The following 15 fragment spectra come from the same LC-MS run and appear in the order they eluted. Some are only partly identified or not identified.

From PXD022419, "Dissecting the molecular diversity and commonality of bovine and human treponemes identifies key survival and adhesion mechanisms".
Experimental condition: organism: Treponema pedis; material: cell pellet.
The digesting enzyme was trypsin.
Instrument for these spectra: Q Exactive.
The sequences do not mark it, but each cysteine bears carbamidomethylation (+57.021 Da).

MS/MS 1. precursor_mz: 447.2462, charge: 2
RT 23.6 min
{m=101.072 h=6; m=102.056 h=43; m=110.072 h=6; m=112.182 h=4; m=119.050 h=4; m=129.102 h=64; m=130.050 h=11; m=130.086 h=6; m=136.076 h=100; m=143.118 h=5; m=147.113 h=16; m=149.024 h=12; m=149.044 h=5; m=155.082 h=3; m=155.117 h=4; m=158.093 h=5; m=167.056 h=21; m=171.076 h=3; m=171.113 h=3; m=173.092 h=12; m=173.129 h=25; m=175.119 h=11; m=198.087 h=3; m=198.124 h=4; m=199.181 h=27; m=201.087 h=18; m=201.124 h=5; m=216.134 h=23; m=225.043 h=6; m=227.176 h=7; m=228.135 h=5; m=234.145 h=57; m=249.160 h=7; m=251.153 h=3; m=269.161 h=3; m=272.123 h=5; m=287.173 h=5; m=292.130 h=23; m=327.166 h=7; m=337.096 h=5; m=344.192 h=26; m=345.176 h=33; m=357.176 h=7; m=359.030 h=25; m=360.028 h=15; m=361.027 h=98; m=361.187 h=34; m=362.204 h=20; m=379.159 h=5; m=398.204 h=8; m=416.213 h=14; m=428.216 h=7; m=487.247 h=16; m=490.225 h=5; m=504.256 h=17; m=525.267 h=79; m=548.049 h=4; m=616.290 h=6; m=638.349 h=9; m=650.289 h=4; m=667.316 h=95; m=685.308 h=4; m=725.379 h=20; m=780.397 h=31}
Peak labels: 175.12 is y1 +R, 504.26 is y4 +NNT, 667.32 is y5 +Y, 780.40 is y6 +L, 227.18 is b2 +IL, 158.09 is y1-NH3, 650.29 is y5-NH3, 199.18 is a2, 136.08 is Imm-Y
Top hit: ILYNNTR
Confidence: likely
Probable co-eluting peptide: SKAEAESLYQSK, 3+, precursor 447.56. Ions: 147.11 is y1, 216.13 is b2, 234.15 is y2, 287.17 is b3, 362.20 is y3, 416.21 is b4, 525.27 is y4, 616.29 is b6, 638.35 is y5, 725.38 is y6

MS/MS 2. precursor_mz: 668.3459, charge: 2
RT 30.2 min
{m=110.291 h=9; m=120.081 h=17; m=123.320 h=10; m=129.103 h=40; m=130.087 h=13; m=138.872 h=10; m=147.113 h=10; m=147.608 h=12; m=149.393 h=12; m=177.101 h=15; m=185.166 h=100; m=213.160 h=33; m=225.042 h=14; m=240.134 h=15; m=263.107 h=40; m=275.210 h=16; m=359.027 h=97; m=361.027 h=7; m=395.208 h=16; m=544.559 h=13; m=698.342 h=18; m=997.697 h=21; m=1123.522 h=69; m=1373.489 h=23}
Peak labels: none
Top hit: unidentified

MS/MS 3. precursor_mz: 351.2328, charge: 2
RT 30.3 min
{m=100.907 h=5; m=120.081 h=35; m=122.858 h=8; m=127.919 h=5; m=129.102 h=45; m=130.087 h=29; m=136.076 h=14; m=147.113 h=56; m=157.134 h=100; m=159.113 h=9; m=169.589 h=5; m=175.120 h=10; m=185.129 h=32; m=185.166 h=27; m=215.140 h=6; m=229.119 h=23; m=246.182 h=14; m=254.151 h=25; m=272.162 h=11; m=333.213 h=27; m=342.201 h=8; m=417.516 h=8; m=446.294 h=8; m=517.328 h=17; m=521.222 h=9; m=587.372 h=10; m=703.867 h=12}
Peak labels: 147.11 is y1 +K, 246.18 is y2 +V, 333.21 is y3 +S, 446.29 is y4 +L, 517.33 is y5 +A, 185.13 is b2 +AL, 129.10 is y1-H2O, 130.09 is y1-NH3, 215.14 is y4-NH3++, 157.13 is a2, 254.15 is ALS-H2O internal, 272.16 is ALS internal
Top hit: ALALSVK
Confidence: very likely
Molecular formula: C32H60N8O9 | Mass error: +3.9 ppm

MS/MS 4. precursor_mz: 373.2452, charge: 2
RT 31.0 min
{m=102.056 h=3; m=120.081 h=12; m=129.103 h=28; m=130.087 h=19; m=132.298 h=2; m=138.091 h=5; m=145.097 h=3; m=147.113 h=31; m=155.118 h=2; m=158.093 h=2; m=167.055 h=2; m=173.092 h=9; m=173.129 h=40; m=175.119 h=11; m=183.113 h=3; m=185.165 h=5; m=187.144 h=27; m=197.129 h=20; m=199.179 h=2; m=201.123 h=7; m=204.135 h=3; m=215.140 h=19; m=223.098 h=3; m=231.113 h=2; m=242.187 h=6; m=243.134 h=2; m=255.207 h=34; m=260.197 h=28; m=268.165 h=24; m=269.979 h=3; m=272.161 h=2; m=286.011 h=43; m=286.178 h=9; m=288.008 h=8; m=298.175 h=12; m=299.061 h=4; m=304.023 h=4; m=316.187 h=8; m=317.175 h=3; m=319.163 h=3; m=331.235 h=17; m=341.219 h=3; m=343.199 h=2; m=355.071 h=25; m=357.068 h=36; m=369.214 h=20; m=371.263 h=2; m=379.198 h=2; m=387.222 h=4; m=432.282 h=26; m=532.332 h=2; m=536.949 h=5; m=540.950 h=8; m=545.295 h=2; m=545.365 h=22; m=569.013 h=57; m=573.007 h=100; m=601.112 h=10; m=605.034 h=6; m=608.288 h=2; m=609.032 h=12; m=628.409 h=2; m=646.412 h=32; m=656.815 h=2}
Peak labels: 147.11 is y1 +K, 260.20 is y2 +L, 331.24 is y3 +A, 432.28 is y4 +T, 545.37 is y5 +L, 646.41 is y6 +T, 201.12 is b2 +VT, 129.10 is y1-H2O, 130.09 is y1-NH3, 242.19 is y2-H2O, 628.41 is y6-H2O, 183.11 is b2-H2O, 173.13 is a2, 268.17 is LTA-H2O internal, 286.18 is LTA internal, 298.18 is TLT-H2O internal, 316.19 is TLT internal, 387.22 is TLTA internal
Top hit: VTLTALK
Confidence: very likely
Molecular formula: C34H64N8O10 | Mass error: +1.8 ppm | Source protein: Trigger factor (tig, S5ZTX2)

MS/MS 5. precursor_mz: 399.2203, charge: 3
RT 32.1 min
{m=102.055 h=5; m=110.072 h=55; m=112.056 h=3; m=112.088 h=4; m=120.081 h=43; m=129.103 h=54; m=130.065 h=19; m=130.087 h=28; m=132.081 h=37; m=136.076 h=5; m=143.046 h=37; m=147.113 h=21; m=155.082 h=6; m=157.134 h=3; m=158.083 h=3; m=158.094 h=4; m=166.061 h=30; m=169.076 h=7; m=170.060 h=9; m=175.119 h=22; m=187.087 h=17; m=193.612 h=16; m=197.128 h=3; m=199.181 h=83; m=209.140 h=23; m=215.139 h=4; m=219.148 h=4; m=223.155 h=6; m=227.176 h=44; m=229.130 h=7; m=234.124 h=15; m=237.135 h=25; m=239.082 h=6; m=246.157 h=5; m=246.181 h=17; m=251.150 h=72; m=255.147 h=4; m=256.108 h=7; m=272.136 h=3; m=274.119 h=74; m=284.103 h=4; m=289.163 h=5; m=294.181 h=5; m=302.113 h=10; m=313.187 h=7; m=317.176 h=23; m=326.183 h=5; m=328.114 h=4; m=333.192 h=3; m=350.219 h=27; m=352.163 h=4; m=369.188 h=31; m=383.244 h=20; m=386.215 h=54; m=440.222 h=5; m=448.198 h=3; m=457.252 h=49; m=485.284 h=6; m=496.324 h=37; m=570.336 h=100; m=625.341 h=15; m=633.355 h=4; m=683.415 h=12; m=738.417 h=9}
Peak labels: none
Top hit: not identified
Seems to contain ions of: ILIAPGGR, 2+, precursor 398.76. Ions: 175.12 is y1, 227.18 is b2, 289.16 is y3, 386.22 is y4, 457.25 is y5, 570.34 is y6, 683.42 is y7

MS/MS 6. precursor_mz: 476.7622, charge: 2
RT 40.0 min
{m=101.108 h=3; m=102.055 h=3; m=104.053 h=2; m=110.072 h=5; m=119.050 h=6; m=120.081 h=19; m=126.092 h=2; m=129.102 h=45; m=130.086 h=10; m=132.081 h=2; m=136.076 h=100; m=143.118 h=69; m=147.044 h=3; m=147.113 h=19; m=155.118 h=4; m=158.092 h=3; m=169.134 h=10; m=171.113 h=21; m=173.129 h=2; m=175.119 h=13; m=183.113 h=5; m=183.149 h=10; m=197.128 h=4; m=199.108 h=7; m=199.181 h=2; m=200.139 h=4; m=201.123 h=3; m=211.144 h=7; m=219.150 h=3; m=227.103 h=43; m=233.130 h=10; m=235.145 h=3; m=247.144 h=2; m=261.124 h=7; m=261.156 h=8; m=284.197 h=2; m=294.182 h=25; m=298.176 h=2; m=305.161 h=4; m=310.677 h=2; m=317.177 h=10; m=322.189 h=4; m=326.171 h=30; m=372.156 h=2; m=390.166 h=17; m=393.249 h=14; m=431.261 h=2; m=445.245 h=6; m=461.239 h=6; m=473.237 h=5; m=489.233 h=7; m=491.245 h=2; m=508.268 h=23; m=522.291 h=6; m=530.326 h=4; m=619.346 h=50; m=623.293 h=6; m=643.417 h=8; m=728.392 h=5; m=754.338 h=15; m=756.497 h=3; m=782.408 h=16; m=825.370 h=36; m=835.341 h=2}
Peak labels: 147.11 is y1 +K, 294.18 is y2 +F, 393.25 is y3 +V, 522.29 is y4 +E, 619.35 is y5 +P, 782.41 is y6 +Y, 171.11 is b2 +AV, 129.10 is y1-H2O, 130.09 is y1-NH3, 143.12 is a2, 199.11 is PE-CO internal, 219.15 is VF-CO internal, 227.10 is PE internal, 233.13 is YP-CO internal, 247.14 is VF internal, 261.12 is YP internal, 326.17 is PEV internal, 372.16 is YPE-H2O internal, 390.17 is YPE internal, 473.24 is PEVF internal, 489.23 is VYPE internal, 101.11 is Imm-K, 102.06 is Imm-E, 120.08 is Imm-F, 136.08 is Imm-Y
Top hit: AVYPEVFK
Confidence: very likely
Molecular formula: C47H69N9O12 | Mass error: +3.4 ppm | Source protein: Iron compound ABC transporter periplasmic iron compound-binding protein (TPE_1145, S5ZU07)
Probable co-eluting peptide: KAMDWFR, 2+, precursor 477.24. Ions: 175.12 is y1, 200.14 is b2, 322.19 is y2, 508.27 is y3, 623.29 is y4, 754.34 is y5, 825.37 is y6

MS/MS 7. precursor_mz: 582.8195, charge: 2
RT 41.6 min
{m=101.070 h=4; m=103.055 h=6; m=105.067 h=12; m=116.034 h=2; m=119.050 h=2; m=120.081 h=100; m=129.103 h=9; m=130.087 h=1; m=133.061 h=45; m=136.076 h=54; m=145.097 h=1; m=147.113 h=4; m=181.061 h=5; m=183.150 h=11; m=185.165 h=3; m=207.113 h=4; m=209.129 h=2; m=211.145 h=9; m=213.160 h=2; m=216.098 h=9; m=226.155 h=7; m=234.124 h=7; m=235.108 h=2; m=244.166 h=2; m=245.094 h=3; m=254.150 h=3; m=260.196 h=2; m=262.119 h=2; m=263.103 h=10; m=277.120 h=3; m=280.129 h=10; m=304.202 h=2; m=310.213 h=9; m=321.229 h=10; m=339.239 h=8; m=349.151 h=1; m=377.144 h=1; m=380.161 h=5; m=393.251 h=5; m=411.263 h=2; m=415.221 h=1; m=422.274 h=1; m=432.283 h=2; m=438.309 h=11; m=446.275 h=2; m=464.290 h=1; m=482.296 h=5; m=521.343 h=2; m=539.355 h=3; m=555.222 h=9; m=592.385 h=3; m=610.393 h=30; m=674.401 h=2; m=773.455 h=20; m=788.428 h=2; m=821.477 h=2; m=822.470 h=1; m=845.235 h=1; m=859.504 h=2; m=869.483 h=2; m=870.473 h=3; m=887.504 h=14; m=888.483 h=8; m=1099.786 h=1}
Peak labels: 147.11 is y1 +K, 260.20 is y2 +L, 432.28 is y4 +TA, 674.40 is y6 +EI, 821.48 is y7 +F, 216.10 is b2 +SQ, 129.10 is y1-H2O, 130.09 is y1-NH3, 415.22 is EITA internal, 101.07 is Imm-Q, 120.08 is Imm-F
Top hit: SQQFEITALK
Confidence: likely
Probable co-eluting peptide: KPIVTAYNFN, 2+, precursor 583.82. Ions: 133.06 is y1, 226.16 is b2, 280.13 is y2, 339.24 is b3, 438.31 is b4, 539.36 is b5, 610.39 is b6, 773.46 is b7, 887.50 is b8

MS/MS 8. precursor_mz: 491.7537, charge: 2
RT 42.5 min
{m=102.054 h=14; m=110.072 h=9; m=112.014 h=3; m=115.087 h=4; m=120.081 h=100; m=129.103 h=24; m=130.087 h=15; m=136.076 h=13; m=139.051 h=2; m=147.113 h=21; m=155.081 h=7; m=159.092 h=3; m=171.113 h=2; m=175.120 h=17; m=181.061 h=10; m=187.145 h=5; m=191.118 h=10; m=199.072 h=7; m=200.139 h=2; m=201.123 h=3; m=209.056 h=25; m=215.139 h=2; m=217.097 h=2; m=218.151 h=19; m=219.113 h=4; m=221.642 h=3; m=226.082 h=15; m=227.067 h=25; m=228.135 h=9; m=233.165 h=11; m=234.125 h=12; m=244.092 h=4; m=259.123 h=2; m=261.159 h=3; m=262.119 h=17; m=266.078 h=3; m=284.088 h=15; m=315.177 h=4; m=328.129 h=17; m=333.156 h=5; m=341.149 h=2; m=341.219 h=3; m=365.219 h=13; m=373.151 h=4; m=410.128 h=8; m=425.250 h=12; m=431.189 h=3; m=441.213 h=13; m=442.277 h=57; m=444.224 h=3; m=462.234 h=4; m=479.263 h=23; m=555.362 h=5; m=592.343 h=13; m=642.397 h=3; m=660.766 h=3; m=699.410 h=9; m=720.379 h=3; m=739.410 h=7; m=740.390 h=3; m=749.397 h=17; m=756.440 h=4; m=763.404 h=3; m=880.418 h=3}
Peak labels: none
Top hit: not identified

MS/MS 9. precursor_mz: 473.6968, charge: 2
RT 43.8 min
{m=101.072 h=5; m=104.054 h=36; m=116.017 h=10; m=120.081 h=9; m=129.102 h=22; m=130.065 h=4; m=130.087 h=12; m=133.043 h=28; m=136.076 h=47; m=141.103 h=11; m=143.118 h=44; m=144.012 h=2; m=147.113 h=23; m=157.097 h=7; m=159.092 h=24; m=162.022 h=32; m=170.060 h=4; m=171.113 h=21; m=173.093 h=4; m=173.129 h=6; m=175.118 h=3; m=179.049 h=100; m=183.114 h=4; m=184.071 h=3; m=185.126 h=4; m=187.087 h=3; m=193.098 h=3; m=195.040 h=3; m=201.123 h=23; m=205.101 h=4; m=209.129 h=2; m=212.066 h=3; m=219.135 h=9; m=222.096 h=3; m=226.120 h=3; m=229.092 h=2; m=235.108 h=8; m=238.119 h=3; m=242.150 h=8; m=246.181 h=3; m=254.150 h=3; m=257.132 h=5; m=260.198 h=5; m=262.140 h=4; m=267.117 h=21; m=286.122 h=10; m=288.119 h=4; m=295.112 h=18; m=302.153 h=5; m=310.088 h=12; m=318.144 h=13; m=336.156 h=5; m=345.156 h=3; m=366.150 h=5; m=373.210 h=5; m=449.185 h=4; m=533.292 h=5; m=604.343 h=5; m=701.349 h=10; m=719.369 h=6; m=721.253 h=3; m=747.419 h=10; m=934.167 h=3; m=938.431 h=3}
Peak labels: none
Top hit: unassigned

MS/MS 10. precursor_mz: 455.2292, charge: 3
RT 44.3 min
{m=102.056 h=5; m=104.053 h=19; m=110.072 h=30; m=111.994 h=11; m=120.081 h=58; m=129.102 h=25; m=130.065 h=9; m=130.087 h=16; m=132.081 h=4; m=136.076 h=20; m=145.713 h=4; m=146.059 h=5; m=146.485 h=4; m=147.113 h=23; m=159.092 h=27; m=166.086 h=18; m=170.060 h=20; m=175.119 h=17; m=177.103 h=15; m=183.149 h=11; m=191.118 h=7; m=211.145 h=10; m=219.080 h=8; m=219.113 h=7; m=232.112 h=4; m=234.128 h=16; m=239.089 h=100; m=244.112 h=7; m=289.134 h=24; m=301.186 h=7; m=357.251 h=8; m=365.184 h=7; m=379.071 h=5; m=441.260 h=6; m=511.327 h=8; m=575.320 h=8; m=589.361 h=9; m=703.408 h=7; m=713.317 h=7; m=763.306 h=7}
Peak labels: none
Top hit: unidentified

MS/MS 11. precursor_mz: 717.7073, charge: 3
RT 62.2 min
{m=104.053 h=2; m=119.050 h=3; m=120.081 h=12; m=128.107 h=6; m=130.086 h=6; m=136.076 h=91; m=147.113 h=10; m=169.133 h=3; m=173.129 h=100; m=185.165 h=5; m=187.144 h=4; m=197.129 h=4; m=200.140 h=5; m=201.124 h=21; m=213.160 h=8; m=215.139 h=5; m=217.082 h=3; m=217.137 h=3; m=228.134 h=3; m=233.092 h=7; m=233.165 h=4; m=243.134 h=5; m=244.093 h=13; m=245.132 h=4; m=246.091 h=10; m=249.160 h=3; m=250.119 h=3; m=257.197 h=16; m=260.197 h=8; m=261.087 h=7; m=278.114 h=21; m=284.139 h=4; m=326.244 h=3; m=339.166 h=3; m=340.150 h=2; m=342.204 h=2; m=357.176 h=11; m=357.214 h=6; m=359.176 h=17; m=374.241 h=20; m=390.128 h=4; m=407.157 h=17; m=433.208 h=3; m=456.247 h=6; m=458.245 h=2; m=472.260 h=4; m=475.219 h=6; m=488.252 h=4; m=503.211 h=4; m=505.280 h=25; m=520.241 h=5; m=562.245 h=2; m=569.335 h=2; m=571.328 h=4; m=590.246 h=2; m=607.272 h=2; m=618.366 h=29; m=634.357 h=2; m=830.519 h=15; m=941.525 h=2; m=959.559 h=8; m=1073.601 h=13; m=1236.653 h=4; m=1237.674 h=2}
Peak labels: 147.11 is y1 +K, 260.20 is y2 +I, 374.24 is y3 +N, 505.28 is y4 +M, 618.37 is y5 +L, 244.09 is b2 +QD, 130.09 is y1-NH3, 357.21 is y3-NH3, 488.25 is y4-NH3, 359.18 is LMN internal, 472.26 is LMNI internal, 104.05 is Imm-M, 136.08 is Imm-Y
Top hit: QDMARLLREYQELMNIK
Confidence: very likely
Molecular formula: C92H155N27O28S2 | Mass error: +1.1 ppm

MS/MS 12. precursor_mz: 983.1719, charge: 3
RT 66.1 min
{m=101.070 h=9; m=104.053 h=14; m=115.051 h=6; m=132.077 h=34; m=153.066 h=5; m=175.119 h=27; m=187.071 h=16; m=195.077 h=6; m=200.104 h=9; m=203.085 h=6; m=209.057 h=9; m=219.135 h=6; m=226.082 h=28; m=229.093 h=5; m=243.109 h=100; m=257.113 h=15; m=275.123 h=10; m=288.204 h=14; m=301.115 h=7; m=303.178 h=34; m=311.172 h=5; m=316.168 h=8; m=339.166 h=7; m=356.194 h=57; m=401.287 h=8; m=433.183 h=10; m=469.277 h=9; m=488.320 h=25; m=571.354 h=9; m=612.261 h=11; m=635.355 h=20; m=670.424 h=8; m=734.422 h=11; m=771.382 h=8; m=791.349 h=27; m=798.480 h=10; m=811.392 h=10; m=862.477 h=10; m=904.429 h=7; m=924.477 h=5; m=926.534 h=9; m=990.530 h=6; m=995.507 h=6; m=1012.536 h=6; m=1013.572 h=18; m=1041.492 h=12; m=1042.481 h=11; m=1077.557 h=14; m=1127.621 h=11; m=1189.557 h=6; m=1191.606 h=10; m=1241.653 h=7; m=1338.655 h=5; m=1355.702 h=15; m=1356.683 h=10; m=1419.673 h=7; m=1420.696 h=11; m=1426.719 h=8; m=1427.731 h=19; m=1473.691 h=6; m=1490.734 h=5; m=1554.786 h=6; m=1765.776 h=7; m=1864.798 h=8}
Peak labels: none
Top hit: no peptide assigned
Seems to contain ions of: NQILSNTGIAMLAQANNNSQQVM[+15.9949]SLLR, 3+, precursor 982.50. Ions: 175.12 is y1, 243.11 is b2, 288.20 is y2, 356.19 is b3, 401.29 is y3, 469.28 is b4, 488.32 is y4, 635.36 is y5, 734.42 is y6, 862.48 is y7, 1012.54 is b10, 1490.73 is y13

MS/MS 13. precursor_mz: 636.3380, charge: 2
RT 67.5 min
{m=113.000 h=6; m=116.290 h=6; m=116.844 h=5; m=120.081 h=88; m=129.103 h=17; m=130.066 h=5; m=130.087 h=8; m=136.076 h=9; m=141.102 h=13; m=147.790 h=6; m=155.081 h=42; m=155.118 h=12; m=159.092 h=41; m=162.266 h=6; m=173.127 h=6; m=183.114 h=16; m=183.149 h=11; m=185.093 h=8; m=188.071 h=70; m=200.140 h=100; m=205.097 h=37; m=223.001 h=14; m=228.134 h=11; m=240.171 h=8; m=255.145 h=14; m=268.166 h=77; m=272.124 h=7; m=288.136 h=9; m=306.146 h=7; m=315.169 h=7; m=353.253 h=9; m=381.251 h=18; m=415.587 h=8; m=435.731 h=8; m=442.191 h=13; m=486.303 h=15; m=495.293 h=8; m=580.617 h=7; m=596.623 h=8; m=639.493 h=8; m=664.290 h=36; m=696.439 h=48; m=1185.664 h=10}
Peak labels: none
Top hit: no confident match

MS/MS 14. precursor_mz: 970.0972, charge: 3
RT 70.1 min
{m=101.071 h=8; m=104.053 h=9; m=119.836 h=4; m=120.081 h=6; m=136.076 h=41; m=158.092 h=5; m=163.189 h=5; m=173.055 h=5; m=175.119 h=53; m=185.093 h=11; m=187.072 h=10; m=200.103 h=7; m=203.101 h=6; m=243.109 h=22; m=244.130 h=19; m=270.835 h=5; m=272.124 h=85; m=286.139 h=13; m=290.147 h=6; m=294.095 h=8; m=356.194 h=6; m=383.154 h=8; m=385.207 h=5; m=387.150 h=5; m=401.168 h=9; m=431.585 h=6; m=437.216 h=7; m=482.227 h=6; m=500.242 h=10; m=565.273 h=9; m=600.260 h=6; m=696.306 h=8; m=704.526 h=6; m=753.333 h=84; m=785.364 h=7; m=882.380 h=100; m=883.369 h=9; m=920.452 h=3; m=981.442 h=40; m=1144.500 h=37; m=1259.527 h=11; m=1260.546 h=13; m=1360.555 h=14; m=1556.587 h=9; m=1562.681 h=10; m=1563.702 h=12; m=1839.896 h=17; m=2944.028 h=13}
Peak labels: none
Top hit: no confident match
Seems to contain ions of: DGVIDVGEAQTMETTTDYVEGMQFDR, 3+, precursor 969.76. Ions: 173.06 is b2, 175.12 is y1, 272.12 is b3, 290.15 is y2, 385.21 is b4, 437.22 is y3, 565.27 is y4, 753.33 is y6, 785.36 is b8, 882.38 is y7, 981.44 is y8, 1562.68 is y13

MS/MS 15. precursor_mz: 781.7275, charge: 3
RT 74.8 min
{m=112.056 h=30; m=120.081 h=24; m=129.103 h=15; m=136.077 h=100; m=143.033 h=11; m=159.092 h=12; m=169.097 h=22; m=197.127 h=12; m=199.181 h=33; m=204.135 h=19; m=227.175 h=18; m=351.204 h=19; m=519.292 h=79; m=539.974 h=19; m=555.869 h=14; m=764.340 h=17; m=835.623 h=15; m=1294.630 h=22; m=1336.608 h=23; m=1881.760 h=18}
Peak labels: 204.14 is y2 +GK, 351.20 is y3 +F, 519.29 is y5 +PA, 227.18 is b2 +IL, 129.10 is y1-H2O, 199.18 is a2, 169.10 is PA internal, 197.13 is VP internal, 120.08 is Imm-F, 136.08 is Imm-Y
Top hit: ILFDMEQDGLLYTEGVPAFGK
Confidence: toss-up